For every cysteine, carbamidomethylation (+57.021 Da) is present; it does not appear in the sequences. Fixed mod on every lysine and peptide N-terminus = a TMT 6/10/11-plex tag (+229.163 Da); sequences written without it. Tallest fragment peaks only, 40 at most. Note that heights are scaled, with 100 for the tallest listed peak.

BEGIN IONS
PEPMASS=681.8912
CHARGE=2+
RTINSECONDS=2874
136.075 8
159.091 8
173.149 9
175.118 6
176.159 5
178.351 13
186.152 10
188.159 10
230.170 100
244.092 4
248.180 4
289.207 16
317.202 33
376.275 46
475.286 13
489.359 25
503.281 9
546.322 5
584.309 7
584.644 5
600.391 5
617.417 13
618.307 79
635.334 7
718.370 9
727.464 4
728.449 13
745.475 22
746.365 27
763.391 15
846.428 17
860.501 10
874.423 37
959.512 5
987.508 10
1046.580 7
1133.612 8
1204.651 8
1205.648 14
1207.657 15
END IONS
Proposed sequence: SWDQQIK, probability 0.99
Calculated mass: 1361.7709 Da
Precursor mass error: -2.2 ppm
Bond coverage: 6 of 6
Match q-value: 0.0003
Labelled peaks: 159.091 is immonium W, 230.170 is cleaved tag, 244.092 is internal DQ, 289.207 is a1, 317.202 is b1, 376.275 is y1, 475.286 is a2, 489.359 is y2, 503.281 is b2, 600.391 is y3-NH3, 617.417 is y3, 618.307 is b3, 718.370 is a4, 727.464 is y4-H2O, 728.449 is y4-NH3, 745.475 is y4, 746.365 is b4, 846.428 is a5, 860.501 is y5, 874.423 is b5, 959.512 is a6, 987.508 is b6, 1046.580 is y6

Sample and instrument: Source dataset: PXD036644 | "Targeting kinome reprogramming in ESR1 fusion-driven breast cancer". The study's record names Homo sapiens and Mus musculus. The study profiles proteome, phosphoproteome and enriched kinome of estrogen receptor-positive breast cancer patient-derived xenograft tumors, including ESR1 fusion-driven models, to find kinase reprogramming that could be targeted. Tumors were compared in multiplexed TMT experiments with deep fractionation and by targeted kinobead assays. Proteins were proteolysed with trypsin. Fragment spectra were generated by HCD and measured on LTQ Orbitrap.